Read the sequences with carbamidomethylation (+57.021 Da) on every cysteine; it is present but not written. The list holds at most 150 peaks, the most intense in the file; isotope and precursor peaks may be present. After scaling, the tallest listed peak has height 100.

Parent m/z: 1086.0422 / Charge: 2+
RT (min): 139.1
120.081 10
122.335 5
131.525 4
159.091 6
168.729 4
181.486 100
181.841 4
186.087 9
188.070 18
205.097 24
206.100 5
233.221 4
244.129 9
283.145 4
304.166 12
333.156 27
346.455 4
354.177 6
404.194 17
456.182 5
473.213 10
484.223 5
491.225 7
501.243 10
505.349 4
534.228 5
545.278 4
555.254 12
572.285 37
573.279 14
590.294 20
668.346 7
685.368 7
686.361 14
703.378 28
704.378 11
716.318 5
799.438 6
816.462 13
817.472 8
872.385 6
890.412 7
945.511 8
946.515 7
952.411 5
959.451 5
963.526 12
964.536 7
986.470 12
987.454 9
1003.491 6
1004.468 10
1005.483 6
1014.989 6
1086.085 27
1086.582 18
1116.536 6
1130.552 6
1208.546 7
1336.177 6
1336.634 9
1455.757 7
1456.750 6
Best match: NAFASVILFGTNNSSSISGVW [very high]
Modifications: none
Elemental formula: C98H147N25O31
Bonds covered: 10 of 20
From protein: Elongation factor 1-gamma (EEF1G, P26641)
Observed mass: 2170.070 Da
Cleavage: one end was not made by the enzyme
Residues whose order the peaks leave open: N1-A2, G10-G19
Peak annotations: b6-H2O 572.285, b7 703.378, b3 333.156, y1 205.097, b6 590.294, b4 404.194, b8 816.462, b9 963.526, y2 304.166, b7 13C 704.378, imm F 120.081, b5-H2O 473.213, b2 186.087, int. SGV 244.129, b8 13C 817.472, b9-H2O 945.511, b7-H2O 685.368, b9-H2O 13C 946.515, y12 1208.546, b5 491.225, b9 13C 964.536, b8-NH3 799.438, imm W 159.091, y1 13C 206.100

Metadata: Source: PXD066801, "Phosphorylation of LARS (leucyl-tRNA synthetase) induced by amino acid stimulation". Material from Homo sapiens was analysed. The sample: strain: HEK293T; material: cells; genotype: overexpression of FLAG-tagged LARS; extract: anti-FLAG affinity purification, in-gel digest of LARS band. The protein sample was treated with trypsin for digestion. MS instrument: Orbitrap Eclipse.